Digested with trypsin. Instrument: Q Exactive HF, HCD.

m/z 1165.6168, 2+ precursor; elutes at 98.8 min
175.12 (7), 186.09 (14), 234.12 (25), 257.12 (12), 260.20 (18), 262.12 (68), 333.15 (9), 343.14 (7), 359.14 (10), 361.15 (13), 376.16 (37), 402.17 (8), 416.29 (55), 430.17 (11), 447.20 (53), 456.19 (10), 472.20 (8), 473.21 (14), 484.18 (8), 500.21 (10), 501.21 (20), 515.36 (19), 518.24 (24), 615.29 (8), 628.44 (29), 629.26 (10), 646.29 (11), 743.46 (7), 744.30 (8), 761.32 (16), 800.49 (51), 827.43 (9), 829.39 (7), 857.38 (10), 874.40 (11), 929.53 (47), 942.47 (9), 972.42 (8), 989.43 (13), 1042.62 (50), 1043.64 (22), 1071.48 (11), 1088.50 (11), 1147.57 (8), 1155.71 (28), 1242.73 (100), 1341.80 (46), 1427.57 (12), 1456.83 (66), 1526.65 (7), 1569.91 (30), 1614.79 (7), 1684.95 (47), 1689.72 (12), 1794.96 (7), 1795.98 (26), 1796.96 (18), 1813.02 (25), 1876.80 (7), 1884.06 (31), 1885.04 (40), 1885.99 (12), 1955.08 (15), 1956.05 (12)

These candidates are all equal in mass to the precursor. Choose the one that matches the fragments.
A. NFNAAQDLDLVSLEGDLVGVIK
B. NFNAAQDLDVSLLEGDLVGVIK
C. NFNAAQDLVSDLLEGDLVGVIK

Which one? B, NFNAAQDLDVSLLEGDLVGVIK. Count the b and y ions that match: 23 for A, 26 for B and 22 for C.

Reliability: almost certain, 99%
Peak annotations:
m/z 186.09: int NA
m/z 234.12: a2
m/z 257.12: int NAA
m/z 260.20: y2
m/z 262.12: b2
m/z 333.15: int FNA
m/z 359.14: b3-NH3
m/z 376.16: b3
m/z 416.29: y4
m/z 430.17: b4-NH3
m/z 447.20: b4
m/z 472.20: int QDLD
m/z 501.21: b5-NH3
m/z 515.36: y5
m/z 518.24: b5
m/z 628.44: y6
m/z 629.26: b6-NH3
m/z 646.29: b6
m/z 743.46: y7
m/z 744.30: b7-NH3
m/z 761.32: b7
m/z 800.49: y8
m/z 857.38: b8-NH3
m/z 874.40: b8
m/z 929.53: y9
m/z 972.42: b9-NH3
m/z 989.43: b9
m/z 1042.62: y10
m/z 1071.48: b10-NH3
m/z 1088.50: b10
m/z 1155.71: y11
m/z 1242.73: y12
m/z 1341.80: y13
m/z 1456.83: y14
m/z 1569.91: y15
m/z 1684.95: y16
m/z 1795.98: y17-NH3
m/z 1813.02: y17
m/z 1884.06: y18
m/z 1955.08: y19